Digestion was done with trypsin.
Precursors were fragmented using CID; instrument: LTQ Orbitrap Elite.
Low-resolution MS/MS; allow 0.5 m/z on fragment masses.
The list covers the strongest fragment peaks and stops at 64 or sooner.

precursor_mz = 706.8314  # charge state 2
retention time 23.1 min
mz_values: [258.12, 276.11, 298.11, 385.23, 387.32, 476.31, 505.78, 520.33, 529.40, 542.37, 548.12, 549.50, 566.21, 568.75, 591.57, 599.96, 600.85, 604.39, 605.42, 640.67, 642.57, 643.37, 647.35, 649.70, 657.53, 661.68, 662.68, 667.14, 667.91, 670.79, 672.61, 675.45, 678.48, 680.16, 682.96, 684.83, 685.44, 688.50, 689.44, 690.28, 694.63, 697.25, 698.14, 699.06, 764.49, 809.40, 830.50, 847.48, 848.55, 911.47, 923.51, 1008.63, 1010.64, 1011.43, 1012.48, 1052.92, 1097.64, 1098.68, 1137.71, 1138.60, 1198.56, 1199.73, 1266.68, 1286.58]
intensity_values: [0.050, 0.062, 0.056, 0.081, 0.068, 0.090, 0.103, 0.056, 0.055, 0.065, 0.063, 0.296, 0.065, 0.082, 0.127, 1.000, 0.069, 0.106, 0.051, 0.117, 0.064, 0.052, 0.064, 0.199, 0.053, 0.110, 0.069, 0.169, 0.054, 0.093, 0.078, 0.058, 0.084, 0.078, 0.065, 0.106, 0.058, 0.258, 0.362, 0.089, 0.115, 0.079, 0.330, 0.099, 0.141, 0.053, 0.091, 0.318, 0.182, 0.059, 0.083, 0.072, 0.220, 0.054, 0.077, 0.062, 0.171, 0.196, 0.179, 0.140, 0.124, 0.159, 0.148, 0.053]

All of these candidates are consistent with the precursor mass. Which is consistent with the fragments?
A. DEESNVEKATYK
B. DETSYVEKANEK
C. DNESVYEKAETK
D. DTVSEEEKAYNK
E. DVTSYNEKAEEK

E, sequence DVTSYNEKAEEK.

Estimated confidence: 99%
Assignments: 476.31 y4, 604.39 y5, 847.48 y7, 1010.64 y8, 505.78 y8^2+, 1097.64 y9, 549.50 y9^2+, 1198.56 y10, 599.96 y10^2+, 649.70 y11^2+, 566.21 b5, 809.40 b7, 1008.63 b9, 1137.71 b10, 1266.68 b11, 387.32 y3-H2O, 830.50 y7-NH3, 298.11 b3-H2O, 385.23 b4-H2O, 698.14 precursor-H2O^2+, 605.42 y5 isotope, 848.55 y7 isotope, 1138.60 b10 isotope